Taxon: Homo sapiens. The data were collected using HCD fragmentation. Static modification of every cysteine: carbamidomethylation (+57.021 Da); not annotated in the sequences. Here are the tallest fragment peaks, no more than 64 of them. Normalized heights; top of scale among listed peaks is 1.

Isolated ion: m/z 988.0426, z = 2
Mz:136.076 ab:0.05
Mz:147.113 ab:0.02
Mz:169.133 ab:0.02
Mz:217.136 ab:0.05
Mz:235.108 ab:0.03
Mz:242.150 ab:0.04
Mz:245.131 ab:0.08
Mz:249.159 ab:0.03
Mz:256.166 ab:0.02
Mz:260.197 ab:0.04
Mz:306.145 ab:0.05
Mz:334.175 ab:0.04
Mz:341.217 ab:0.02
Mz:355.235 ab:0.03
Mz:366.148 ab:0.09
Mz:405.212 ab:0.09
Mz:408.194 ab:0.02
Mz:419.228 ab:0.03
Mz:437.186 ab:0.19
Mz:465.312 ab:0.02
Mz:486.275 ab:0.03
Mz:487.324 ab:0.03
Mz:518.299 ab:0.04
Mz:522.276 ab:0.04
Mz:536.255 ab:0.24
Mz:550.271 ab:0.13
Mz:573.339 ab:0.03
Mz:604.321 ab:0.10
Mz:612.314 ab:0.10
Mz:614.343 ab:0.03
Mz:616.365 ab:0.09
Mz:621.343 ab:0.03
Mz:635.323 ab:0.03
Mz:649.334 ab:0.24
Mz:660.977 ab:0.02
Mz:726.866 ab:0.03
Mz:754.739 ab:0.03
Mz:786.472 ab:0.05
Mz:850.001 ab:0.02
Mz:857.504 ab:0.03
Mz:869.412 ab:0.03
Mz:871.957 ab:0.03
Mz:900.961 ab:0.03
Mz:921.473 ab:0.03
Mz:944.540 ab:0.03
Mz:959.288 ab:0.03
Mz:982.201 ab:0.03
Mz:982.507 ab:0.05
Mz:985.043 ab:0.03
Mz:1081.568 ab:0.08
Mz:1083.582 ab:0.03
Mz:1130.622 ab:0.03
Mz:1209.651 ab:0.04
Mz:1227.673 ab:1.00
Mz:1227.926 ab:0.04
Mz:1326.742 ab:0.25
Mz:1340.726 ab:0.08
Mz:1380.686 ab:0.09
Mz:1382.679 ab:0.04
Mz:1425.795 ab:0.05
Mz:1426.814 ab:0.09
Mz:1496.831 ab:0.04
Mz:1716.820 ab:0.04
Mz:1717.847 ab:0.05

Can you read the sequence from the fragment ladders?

A precursor at m/z 988.0426 with charge 2+ means a neutral mass of 1974.071 Da.

y ions in order from the C-terminus, measured from water plus a proton (19.018):
y1 147.113: +128.095 = K
y? 487.324: +340.211 = a stretch of undetermined residues
y? 616.365: +129.041 = E
y? 786.472: +170.107 = a gap that fits A + V, or G + L/I (order open)
y? 857.504: +71.032 = A
y? 944.540: +87.036 = S
y? 1130.622: +186.082 = W
y? 1227.673: +97.051 = P
y? 1326.742: +99.069 = V
y? 1425.795: +99.053 = V
y? 1496.831: +71.036 = A
Subtracting the last y ion from MH+: 478.25 = a stretch of undetermined residues

b fragments, read from the N-terminus, starting with one proton (1.007):
b2 245.131: +244.124 = a gap that fits F + P, or L/I + M (order open)
b3 408.194: +163.063 = Y
b5 550.271: +142.077 = a mass that would fit A + A
b6 649.334: +99.063 = V

Between the cleavages of b 408.194 and y 1496.831, by the precursor mass: 71.06 = A

That gives (244.124 Da)YAAVVPWSA(170.107 Da)E(340.211 Da)K; these steps do not settle the rest.

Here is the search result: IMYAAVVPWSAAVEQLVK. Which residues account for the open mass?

The gap of 244.124 is IM, calculated 244.125.
The gap of 170.107 is AV, calculated 170.106.
The gap of 340.211 is QLV, calculated 340.211.
The whole peptide comes to 1974.065 Da, against 1974.071 measured.

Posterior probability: 0.98
Peak identities:
136.076,immonium Y
147.113,y1
217.136,a2
235.108,internal YA
242.150,internal QL
245.131,b2
306.145,internal YAA
341.217,internal QLV
366.148,internal MYA
405.212,internal YAAV
408.194,b3
437.186,internal MYAA
487.324,y4
522.276,a5
550.271,b5
612.314,internal PWSAAV
614.343,y11²⁺
616.365,y5
621.343,a6
649.334,b6
786.472,y7
857.504,y8
944.540,y9
1130.622,y10
1209.651,y11-H2O
1227.673,y11
1326.742,y12
1425.795,y13
1496.831,y14